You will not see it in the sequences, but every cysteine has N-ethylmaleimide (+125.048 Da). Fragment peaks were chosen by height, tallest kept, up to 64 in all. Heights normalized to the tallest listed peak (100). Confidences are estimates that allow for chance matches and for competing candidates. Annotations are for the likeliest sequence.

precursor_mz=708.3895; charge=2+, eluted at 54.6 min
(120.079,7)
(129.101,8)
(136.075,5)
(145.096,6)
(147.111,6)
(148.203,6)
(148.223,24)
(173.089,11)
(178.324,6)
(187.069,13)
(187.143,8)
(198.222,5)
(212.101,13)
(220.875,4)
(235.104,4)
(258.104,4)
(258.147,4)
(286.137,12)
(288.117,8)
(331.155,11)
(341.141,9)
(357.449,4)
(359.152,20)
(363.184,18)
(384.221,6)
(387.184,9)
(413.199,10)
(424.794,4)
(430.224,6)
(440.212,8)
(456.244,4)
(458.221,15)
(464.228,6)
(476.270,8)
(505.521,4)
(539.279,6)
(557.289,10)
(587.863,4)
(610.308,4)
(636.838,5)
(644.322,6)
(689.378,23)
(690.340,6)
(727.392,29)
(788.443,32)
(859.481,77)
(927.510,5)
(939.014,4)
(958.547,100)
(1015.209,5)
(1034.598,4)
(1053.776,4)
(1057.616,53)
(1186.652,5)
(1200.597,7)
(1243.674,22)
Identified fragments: {"129.101": "y1-H2O", "145.096": "a2", "147.111": "y1", "173.089": "b2", "187.069": "int(GE)", "212.101": "b3-H2O", "286.137": "int(GEV)", "288.117": "int(TGE)", "331.155": "a4", "341.141": "b4-H2O", "359.152": "b4", "363.184": "y3", "384.221": "int(VAVN)", "387.184": "int(TGEV)", "430.224": "a5", "440.212": "b5-H2O", "458.221": "b5", "476.270": "y4", "539.279": "b6-H2O", "557.289": "b6", "610.308": "b7-H2O", "689.378": "y6", "727.392": "b8", "788.443": "y7", "859.481": "y8", "958.547": "y9", "1057.616": "y10", "1186.652": "y11", "1243.674": "y12"}
Rank 1: ATGEVVAVNVISEK
Certainty: firm
Share of listed intensity explained: 77% | Cleavages seen: 10 of 13

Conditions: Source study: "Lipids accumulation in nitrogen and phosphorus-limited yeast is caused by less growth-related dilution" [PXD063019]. Species in the dataset: Yarrowia lipolytica and Rhodotorula toruloides. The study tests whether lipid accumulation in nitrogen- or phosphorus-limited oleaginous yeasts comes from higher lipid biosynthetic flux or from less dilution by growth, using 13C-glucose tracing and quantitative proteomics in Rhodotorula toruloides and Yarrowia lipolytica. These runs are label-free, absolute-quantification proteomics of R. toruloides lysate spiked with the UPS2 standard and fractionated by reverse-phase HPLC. Experimental condition: strain: IFO0880; material: cells; method: label-free data-dependent acquisition, Orbitrap Fusion Lumos. The sample was digested using trypsin. MS2 fragmentation method: HCD.